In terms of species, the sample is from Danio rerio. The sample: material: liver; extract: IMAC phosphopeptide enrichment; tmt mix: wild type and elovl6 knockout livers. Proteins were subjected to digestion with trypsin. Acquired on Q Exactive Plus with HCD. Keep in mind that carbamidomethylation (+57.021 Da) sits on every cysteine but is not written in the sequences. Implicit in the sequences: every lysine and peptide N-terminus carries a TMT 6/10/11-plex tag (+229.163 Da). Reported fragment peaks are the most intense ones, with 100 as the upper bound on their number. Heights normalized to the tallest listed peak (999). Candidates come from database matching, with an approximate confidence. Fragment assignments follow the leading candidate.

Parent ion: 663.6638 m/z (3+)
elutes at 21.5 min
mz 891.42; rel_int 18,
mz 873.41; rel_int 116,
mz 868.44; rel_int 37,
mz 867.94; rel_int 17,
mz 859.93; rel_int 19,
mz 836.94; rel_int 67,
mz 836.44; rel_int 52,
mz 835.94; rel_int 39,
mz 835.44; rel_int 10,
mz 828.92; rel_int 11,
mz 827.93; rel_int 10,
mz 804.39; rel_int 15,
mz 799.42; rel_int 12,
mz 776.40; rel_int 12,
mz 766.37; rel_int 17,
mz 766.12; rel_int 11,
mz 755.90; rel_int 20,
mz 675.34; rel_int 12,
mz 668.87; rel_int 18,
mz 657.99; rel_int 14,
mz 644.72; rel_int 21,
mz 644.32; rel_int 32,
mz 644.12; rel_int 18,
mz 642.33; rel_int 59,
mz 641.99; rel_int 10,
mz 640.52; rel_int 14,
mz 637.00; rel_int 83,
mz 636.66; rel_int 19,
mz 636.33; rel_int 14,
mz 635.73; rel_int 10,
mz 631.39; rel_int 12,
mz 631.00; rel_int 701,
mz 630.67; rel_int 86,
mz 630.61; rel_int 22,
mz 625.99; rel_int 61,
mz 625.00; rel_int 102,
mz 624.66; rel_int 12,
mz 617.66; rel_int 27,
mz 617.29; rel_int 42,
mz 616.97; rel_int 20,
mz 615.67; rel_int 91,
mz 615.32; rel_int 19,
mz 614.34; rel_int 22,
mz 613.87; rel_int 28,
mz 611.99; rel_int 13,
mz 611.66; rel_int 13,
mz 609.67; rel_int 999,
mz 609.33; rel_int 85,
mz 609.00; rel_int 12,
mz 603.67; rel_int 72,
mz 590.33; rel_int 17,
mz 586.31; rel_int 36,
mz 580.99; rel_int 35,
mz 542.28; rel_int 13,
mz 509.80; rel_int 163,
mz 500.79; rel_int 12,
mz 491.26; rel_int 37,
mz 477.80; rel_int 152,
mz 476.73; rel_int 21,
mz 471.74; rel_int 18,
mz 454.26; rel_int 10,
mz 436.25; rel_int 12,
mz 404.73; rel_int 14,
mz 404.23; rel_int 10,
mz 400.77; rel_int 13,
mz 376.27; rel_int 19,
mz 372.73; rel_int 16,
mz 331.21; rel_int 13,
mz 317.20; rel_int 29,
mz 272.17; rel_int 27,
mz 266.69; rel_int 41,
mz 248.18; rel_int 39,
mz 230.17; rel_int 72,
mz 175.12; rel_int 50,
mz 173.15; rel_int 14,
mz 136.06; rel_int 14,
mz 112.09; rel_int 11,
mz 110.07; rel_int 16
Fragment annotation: 175.12 y1, 266.69 y2²⁺, 331.21 y3²⁺, 404.73 y4²⁺, 509.80 y6²⁺, 317.20 b1, 404.23 b2, 491.26 b3, 675.34 b5, 804.39 b6, 372.73 y4-CH4SO²⁺, 477.80 y6-CH4SO²⁺, 500.79 y6-H2O²⁺, 873.41 b7-H3PO4, 776.40 a6, 631.00 precursor-H3PO4³⁺, 642.33 precursor-CH4SO³⁺, 112.09 imm(R-NH3), 230.17 tag ion
First choice: SSSPSES[Phospho]PLM[Oxidation]EKR, 0.99
PTMs: phosphorylation on S7 and oxidation on M10; Calculated monoisotopic mass: 1987.9692 Da; Neutral mass: 1987.970 Da